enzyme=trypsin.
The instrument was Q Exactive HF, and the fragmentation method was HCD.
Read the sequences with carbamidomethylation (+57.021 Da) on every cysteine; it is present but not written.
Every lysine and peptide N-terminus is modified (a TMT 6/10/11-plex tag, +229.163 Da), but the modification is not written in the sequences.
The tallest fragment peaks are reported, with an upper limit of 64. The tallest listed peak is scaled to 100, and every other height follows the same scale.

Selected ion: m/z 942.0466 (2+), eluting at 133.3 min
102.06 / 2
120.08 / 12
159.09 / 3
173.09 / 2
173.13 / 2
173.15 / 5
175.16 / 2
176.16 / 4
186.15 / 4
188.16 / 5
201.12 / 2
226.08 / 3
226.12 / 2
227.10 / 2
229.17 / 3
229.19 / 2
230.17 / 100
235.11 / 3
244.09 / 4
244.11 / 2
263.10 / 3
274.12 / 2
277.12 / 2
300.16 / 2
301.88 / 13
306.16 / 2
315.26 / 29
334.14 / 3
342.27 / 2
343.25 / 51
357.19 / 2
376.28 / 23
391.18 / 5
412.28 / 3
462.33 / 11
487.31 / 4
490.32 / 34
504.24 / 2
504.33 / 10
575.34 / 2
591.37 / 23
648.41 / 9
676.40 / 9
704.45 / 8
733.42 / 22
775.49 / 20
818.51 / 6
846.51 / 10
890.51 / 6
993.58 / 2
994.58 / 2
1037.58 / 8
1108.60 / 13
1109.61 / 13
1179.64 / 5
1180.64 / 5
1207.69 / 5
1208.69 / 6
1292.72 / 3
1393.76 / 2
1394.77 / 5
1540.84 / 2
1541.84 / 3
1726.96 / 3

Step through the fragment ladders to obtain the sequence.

The precursor, m/z 942.0466 with charge state 2+, has neutral mass 1882.079 Da.

y ladder from the C-terminus, baseline water + proton = 19.018:
y1 376.28: +357.26 = K(+229.16)
y2 504.33: +128.05 = Q
y3 591.37: +87.04 = S
y4 704.45: +113.08 = L/I
y5 775.49: +71.04 = A
y6 890.51: +115.02 = D
y7 1037.58: +147.07 = F
y9 1207.69: +170.11 = possibly A + V, or G + L/I
y10 1393.76: +186.07 = W
y11 1540.84: +147.08 = F
Step from the last y ion to MH+: 342.25 = L/I with the terminal +229.16

b series, N-terminal residue first, counted from a proton (1.007):
b1 343.25: +342.24 = L/I with the terminal +229.16
b2 490.32: +147.07 = F
b3 676.40: +186.08 = W
b4 733.42: +57.02 = G
b5 846.51: +113.09 = L/I
b6 993.58: +147.07 = F
b7 1108.60: +115.02 = D
b8 1179.64: +71.04 = A
b9 1292.72: +113.08 = L/I
Gap between the last b ion and the whole peptide (MH+, less water): 572.36 = an open gap

Record: peptide LFWGIFDALSQK, matched; mass 1882.076 Da, calculated. Caveat: nothing in these steps tells L from I.

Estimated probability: 0.99
Identified fragments:
y1	376.28
y2	504.33
y3	591.37
y4	704.45
y5	775.49
y6	890.51
y7	1037.58
y9	1207.69
y10	1393.76
y11	1540.84
b1	343.25
b2	490.32
b3	676.40
b4	733.42
b5	846.51
b6	993.58
b7	1108.60
b8	1179.64
b9	1292.72
y2-NH3	487.31
a1	315.26
a2	462.33
a3	648.41
a5	818.51
internal-LS-CO	173.13
internal-LS	201.12
internal-FD-CO	235.11
internal-WG	244.11
internal-FD	263.10
internal-DAL	300.16
internal-FDA	334.14
internal-WGI	357.19
internal-FWG	391.18
imm. F	120.08
imm. W	159.09
tag ion	230.17
b7 isotope	1109.61
b8 isotope	1180.64
y9 isotope	1208.69